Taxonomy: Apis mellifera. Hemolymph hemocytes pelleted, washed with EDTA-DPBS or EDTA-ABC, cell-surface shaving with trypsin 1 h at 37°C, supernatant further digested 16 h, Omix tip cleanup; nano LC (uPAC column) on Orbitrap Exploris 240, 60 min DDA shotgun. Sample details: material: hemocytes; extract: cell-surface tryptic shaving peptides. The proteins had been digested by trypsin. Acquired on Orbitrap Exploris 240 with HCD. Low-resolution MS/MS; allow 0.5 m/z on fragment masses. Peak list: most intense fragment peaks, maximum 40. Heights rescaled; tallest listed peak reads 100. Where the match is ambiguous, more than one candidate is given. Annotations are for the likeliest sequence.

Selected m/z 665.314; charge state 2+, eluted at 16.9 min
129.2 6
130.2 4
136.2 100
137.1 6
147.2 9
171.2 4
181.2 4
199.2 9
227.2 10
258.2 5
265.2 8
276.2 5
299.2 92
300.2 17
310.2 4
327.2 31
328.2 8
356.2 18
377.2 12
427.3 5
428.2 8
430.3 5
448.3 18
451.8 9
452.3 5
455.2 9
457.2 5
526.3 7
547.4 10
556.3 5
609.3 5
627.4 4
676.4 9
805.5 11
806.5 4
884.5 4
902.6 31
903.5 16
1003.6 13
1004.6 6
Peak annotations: 299.2 -> a2, 327.2 -> b2, 902.6 -> y8, 448.3 -> y4, 903.5 -> y8 13C, 1003.6 -> y9, 377.2 -> y3, 805.5 -> y7, 547.4 -> y5, 676.4 -> y6, 451.8 -> y8(2+), 147.2 -> y1, 265.2 -> y5-H2O(2+), 428.2 -> b3, 129.2 -> y1-H2O, 1004.6 -> y9 13C, 276.2 -> y2, 258.2 -> y2-H2O, 430.3 -> y4-H2O, 310.2 -> b2-NH3, 806.5 -> y7 13C, 884.5 -> y8-H2O
Peptide call: YYTPEEVATEK
Certainty: almost certain, 99%
Other candidates: nothing close
Modified residues: none; Calculated monoisotopic mass: 1328.6136 Da; Bond coverage: 9 of 10; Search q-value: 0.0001; Protein match: Proteasome subunit alpha type (LOC410095, A0A7M7GYD0); Location: 177-187; Protein's organism: Apis mellifera; Neutral mass: 1328.613 Da